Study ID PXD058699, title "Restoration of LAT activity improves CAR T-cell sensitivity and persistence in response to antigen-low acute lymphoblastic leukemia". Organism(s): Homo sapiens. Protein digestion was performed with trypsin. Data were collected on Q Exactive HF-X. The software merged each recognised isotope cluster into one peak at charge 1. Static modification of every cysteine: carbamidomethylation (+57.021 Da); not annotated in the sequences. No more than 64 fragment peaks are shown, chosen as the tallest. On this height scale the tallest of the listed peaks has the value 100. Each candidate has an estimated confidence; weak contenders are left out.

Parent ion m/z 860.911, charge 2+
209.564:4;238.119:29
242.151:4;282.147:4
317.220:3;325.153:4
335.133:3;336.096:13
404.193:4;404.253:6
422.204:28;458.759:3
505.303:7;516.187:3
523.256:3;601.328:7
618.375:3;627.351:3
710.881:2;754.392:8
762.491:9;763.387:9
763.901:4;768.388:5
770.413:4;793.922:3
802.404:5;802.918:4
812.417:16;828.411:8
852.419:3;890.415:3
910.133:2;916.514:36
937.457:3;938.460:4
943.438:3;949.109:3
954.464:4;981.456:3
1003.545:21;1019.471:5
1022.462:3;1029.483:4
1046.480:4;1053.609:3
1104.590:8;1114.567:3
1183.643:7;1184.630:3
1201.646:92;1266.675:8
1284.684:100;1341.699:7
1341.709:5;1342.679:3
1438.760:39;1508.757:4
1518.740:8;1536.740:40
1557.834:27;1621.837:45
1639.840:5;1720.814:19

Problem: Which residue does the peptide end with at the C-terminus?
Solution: Lysine [K].

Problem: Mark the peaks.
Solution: {"b3": 282.147, "y3": 317.220, "int PGT[+79.9663]": 336.096, "y4": 404.253, "b5-98": 422.204, "y9^2+": 458.759, "y5": 505.303, "y12^2+": 601.328, "y9": 916.514, "y10": 1003.545, "y11": 1104.590, "y12-18": 1183.643, "y12-17": 1184.630, "y12": 1201.646, "y13-98": 1284.684, "y14-98": 1341.699, "y15-98": 1438.760, "y15-18": 1518.740, "y15": 1536.740, "p": 1720.814}

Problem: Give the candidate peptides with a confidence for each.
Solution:
* PSPGT[+79.9663]PTSPSNLTSGLK, probability 0.99

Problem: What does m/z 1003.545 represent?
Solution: The signal at m/z 1003.545 is annotated y10: the last 10 residues (SPSNLTSGLK), charge 1+.

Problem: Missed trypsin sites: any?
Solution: It has none.